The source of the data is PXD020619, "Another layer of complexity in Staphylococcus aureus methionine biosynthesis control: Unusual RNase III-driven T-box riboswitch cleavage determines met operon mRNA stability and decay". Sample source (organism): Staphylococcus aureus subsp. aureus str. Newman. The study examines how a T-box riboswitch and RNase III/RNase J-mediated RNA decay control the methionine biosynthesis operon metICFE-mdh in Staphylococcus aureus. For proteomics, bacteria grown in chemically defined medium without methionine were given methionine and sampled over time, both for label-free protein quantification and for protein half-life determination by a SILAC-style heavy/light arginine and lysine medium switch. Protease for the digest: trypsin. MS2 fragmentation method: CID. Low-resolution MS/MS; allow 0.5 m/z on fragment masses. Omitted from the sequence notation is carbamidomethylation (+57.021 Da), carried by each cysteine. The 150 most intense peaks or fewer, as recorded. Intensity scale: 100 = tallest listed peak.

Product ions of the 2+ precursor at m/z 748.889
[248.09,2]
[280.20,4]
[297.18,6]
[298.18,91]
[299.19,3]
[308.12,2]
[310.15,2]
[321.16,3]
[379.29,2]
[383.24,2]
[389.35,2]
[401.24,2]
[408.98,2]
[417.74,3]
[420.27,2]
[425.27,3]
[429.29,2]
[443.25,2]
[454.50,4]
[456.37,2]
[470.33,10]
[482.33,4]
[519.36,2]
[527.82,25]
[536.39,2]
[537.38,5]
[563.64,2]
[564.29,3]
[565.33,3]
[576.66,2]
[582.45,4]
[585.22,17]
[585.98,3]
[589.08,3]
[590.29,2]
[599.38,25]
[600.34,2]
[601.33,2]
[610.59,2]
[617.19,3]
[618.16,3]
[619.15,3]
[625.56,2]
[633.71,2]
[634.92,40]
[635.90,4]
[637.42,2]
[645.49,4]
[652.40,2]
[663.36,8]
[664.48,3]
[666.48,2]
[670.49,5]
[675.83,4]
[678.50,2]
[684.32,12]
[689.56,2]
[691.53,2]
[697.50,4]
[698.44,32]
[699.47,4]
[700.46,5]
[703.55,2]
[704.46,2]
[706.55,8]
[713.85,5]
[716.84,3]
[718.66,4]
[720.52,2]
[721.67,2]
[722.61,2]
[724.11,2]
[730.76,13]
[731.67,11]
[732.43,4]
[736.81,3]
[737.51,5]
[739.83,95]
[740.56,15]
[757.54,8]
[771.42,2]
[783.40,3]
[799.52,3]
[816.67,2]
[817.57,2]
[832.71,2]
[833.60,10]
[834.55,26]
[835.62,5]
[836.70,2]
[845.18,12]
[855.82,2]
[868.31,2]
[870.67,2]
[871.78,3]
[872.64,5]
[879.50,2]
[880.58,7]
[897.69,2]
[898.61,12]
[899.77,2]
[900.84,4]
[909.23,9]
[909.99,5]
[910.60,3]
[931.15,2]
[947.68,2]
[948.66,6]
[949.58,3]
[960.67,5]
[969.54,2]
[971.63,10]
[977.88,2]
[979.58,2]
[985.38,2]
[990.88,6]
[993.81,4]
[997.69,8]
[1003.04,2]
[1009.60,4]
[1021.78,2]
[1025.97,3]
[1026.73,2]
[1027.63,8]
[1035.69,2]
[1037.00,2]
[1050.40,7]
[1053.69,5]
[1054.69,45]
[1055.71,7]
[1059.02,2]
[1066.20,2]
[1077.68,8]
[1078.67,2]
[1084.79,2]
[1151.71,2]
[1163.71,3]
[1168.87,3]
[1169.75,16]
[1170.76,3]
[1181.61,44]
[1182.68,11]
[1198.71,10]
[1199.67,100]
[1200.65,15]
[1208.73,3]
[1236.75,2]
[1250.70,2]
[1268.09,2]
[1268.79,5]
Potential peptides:
1) EVVDGYK[Label:13C(6)15N(2)]VEGDLR[Label:13C(6)15N(4)] (confidence 99%)
Mods: a heavy SILAC label on K7 and a heavy SILAC label on R13
Molecular formula: C52[13C]12H103N11[15N]6O23
Matched intensity: 63%
Cleavages seen: 10 of 12
Species: Staphylococcus aureus
Measured neutral mass: 1495.763 Da
Order taken from the database: G10-D11, L12-R13
Fragment matches: 298.18 y2, 425.27 b4-H2O, 443.25 b4, 470.33 y4, 482.33 b5-H2O, 527.82 y9²⁺, 585.22 y10²⁺, 599.38 y5, 600.34 y5+i, 634.92 y11²⁺, 663.36 b6, 664.48 b6+i, 684.32 y12²⁺, 698.44 y6, 699.47 y6+i, 739.83 p-H2O²⁺, 799.52 b7, 834.55 y7, 835.62 y7+i, 880.58 b8-H2O, 898.61 b8, 899.77 b8+i, 997.69 y8, 1009.60 b9-H2O, 1027.63 b9, 1054.69 y9, 1055.71 y9+i, 1151.71 y10-H2O, 1169.75 y10, 1170.76 y10+i, 1181.61 b11-H2O, 1182.68 b11-H2O+i, 1199.67 b11, 1200.65 b11+i, 1268.79 y11